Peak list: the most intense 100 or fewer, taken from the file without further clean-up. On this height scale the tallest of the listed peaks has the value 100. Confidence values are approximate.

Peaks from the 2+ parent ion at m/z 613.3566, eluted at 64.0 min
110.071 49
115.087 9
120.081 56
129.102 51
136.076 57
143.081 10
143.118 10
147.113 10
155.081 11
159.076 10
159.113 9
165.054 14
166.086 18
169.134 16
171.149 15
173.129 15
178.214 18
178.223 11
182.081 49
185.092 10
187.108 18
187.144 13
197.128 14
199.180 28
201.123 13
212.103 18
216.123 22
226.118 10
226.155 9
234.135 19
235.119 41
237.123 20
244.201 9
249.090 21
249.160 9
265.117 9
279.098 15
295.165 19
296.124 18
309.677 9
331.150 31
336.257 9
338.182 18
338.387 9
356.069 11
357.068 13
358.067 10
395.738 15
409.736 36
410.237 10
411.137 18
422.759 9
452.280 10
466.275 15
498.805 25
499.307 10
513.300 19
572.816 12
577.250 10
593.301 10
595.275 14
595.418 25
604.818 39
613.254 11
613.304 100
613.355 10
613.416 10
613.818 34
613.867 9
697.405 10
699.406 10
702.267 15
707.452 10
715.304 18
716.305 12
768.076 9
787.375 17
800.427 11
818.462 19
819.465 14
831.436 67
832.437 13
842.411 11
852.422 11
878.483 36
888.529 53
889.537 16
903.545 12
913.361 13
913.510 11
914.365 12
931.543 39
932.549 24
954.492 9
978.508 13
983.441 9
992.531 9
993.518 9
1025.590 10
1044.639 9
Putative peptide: SLHPRNLILY - high, 99%
Calculated mass: 1224.6979 Da; Mass error: +0.6 ppm; Backbone bonds with an ion: 5 of 9; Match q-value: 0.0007
Peaks accounted for: 136.076 = immonium Y, 888.529 = y7, 182.081 = y1, 110.071 = immonium H, 931.543 = b8, 409.736 = b7(2+), 932.549 = b8 M+1, 295.165 = y2, 818.462 = b7, 513.300 = y8(2+), 338.182 = b3, 889.537 = y7 M+1, 173.129 = a2, 466.275 = b8(2+), 819.465 = b7 M+1, 201.123 = b2, 1025.590 = y8, 410.237 = b7(2+) M+1, 613.355 = parent(2+), 707.452 = int PRNLIL, 1044.639 = b9

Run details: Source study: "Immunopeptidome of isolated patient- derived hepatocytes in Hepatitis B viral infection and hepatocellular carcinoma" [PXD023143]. The specimen is from Homo sapiens. Recorded for this sample: extract: HLA-I bound peptides (immunoprecipitation). Keep in mind that nobody digested this sample with a protease before measuring it. The mass spectrometer used was Orbitrap Fusion Lumos, with HCD as the fragmentation method.